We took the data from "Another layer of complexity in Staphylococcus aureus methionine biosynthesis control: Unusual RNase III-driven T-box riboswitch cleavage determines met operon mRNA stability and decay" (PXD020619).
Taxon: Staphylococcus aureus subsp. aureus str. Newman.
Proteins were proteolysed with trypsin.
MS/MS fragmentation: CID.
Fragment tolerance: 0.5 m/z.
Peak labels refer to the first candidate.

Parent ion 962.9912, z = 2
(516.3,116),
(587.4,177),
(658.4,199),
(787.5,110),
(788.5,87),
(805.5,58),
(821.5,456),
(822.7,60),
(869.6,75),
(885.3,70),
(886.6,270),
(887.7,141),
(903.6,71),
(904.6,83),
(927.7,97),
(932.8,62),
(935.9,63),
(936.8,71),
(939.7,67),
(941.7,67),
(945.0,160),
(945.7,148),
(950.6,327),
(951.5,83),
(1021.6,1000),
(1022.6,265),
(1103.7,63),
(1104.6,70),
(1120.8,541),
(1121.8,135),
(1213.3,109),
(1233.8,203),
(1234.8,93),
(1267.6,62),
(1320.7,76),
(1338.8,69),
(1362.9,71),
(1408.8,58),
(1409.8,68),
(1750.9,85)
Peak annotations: y4 (516.3) | y5 (587.4) | y6 (658.4) | y7 (821.5) | y8 (950.6) | y9 (1021.6) | y10 (1120.8) | y11 (1233.8) | y12 (1362.9) | b7 (805.5) | b8 (904.6) | b10 (1104.6) | b11 (1267.6) | b12 (1338.8) | b13 (1409.8) | b16 (1750.9) | y10-NH3 (1103.7) | b7-H2O (787.5) | b8-H2O (886.6) | b12-H2O (1320.7) | y7 13C (822.7) | b8-H2O 13C (887.7) | y8 13C (951.5) | y9 13C (1022.6) | y10 13C (1121.8) | y11 13C (1234.8)
Candidate: VFDNSQ[Deamidated]LVAEYAADIIR (possible, 55%); or VFDN[Deamidated]SQLVAEYAADIIR (possible, 40%)
Measured neutral mass: 1923.968 Da